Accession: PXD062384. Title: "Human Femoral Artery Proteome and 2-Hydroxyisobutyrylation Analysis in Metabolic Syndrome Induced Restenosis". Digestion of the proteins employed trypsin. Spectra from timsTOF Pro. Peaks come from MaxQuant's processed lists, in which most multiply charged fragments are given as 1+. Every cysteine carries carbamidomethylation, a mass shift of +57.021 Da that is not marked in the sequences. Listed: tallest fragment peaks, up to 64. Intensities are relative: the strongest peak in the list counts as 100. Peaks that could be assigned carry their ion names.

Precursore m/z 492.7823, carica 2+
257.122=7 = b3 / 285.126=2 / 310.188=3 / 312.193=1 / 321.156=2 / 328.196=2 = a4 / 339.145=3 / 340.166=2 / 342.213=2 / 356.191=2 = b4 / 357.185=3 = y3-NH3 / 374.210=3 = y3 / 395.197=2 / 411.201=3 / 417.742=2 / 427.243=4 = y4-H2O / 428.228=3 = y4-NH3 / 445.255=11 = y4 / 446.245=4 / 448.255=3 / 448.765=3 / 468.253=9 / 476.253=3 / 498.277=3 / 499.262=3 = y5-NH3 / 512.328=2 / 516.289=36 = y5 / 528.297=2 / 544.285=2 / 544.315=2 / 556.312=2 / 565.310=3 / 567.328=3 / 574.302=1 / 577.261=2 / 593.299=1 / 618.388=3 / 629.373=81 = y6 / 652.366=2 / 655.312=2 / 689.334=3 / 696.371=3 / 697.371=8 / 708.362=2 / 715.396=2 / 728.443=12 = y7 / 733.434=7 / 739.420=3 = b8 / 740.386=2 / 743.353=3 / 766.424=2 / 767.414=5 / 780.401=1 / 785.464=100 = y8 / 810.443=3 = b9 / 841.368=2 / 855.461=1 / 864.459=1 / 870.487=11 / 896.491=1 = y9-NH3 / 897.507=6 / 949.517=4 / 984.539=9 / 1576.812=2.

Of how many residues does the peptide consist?
The peptide is 10 residues long.

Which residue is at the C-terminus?
It is arginine (R).

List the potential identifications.
AQGVLAAQAR
Est. probability: 0.99

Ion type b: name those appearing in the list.
b3, b4, b8 and b9.

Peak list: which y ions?
y3, y4, y5, y6, y7 and y8.